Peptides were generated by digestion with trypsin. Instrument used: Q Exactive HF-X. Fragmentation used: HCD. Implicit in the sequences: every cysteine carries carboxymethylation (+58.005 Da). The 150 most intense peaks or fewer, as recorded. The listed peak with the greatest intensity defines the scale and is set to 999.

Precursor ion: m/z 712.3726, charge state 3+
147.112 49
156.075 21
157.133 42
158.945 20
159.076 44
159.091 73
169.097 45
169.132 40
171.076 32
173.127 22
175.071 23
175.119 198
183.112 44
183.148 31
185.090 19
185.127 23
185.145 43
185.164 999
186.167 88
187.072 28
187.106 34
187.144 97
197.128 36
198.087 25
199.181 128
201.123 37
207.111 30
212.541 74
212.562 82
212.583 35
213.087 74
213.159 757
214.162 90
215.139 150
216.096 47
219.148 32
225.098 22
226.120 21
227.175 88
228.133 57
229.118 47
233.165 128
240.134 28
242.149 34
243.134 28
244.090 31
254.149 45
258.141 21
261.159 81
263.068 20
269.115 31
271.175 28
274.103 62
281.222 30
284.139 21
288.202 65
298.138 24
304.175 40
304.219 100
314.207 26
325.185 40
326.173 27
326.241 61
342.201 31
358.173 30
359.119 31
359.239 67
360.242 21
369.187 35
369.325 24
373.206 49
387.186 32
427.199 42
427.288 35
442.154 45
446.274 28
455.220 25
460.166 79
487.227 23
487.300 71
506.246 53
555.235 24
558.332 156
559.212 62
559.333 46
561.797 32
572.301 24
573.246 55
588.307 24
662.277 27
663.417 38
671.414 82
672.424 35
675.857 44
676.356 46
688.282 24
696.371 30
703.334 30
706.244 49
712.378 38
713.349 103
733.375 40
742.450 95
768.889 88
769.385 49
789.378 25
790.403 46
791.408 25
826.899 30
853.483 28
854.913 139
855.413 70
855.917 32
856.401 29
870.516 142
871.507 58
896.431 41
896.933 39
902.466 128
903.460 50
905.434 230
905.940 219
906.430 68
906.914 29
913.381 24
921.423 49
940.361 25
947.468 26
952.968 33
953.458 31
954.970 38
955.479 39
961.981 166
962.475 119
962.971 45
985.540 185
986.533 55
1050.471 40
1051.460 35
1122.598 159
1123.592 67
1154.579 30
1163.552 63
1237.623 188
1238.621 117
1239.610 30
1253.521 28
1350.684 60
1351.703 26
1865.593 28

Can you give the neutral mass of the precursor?
Mass (neutral) 2134.096 Da, computed as (m/z − 1.00728) × 3.

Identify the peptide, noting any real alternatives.
IVITGDADIDHDQALAQAIR
Estimated confidence: almost certain

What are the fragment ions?
157.133 (int AL-CO), 159.076 (int TG), 175.119 (y1+), 185.127 (int AL), 185.164 (a2+), 186.167 (a2+ iso1), 187.072 (int DA), 187.144 (int IT-CO), 197.128 (int IT-H2O), 201.123 (int DI-CO), 213.159 (b2+), 214.162 (b2+ iso1), 215.139 (int IT), 216.096 (int DQ-CO), 229.118 (int DI), 244.090 (int DQ), 271.175 (y2-NH3+), 274.103 (int TGD), 288.202 (y2+), 314.207 (int VIT), 326.241 (b3+), 359.119 (int GDAD), 359.239 (y3+), 360.242 (y3+ iso1), 387.186 (int ITGD), 427.288 (b4+), 487.300 (y4+), 558.332 (y5+), 559.333 (y5+ iso1), 561.797 (y10++), 671.414 (y6+), 672.424 (y6+ iso1), 675.857 (y12++), 676.356 (y12++ iso1), 733.375 (y13++), 742.450 (y7+), 768.889 (y14++), 769.385 (y14++ iso1), 853.483 (y8-NH3+), 854.913 (y16++), 855.413 (y16++ iso1), 855.917 (y16++ iso2), 870.516 (y8+), 896.431 (y17-H2O++), 896.933 (y17-H2O++ iso1), 905.434 (y17++), 905.940 (y17++ iso1), 952.968 (y18-H2O++), 953.458 (y18-NH3++), 961.981 (y18++), 962.475 (y18++ iso1), 962.971 (y18++ iso2), 985.540 (y9+), 1122.598 (y10+), 1123.592 (y10+ iso1), 1237.623 (y11+), 1238.621 (y11+ iso1)

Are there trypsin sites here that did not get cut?
None present.

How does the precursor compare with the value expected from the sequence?
The m/z calculates to 712.3746, so the error is -2.7 ppm.

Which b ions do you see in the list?
b2, b3 and b4.